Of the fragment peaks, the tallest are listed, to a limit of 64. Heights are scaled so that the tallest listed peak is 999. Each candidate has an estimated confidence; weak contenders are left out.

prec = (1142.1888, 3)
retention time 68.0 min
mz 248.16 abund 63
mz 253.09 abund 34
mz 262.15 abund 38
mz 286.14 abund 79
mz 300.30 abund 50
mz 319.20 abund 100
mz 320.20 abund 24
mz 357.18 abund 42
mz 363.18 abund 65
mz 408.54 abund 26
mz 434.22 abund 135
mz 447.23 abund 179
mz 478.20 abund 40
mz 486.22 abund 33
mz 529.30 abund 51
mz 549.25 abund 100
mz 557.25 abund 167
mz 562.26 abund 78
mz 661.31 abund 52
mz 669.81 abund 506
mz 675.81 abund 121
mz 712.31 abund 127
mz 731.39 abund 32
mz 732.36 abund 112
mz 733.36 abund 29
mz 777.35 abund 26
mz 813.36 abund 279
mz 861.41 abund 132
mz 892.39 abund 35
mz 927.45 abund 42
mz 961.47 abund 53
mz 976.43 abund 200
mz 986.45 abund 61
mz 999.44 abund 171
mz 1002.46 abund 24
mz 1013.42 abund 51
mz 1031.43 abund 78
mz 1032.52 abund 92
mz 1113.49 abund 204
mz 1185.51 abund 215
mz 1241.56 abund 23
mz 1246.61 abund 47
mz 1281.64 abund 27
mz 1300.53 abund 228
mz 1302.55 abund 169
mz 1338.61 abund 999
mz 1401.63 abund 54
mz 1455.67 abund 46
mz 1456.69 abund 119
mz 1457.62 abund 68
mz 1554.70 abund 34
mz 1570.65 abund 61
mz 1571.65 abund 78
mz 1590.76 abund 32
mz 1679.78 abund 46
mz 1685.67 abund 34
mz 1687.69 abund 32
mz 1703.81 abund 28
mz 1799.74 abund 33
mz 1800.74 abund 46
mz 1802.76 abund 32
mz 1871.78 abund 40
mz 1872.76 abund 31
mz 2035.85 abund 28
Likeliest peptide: AVDAETAEKAFKQYANDNGVDGVW(+31.99)TYDDATK
Confidence in the match: 0.85
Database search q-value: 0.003; Protein match: Immunoglobulin G-binding protein G (spg, P06654); Position in protein: 316-346; Taxon: Streptococcus sp.; Precursor neutral mass: 3423.545 Da
Fragment assignments: 248.16 is y2 | 286.14 is b3 | 319.20 is y3 | 357.18 is b4 | 434.22 is y4 | 486.22 is b5 | 549.25 is y5 | 712.31 is y6 | 813.36 is y7 | 892.39 is y16-H2O++ | 1013.42 is y8-H2O | 1031.43 is y8 | 1302.55 is y11 | 1401.63 is y12 | 1554.70 is y14-H2O | 1687.69 is y15 | 1872.76 is y17 | 2035.85 is y18

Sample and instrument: Source species: Plasmodium falciparum 3D7. Sample details: strain: 3D7. Digested with trypsin. Instrument: Q Exactive HF-X; fragmentation: HCD.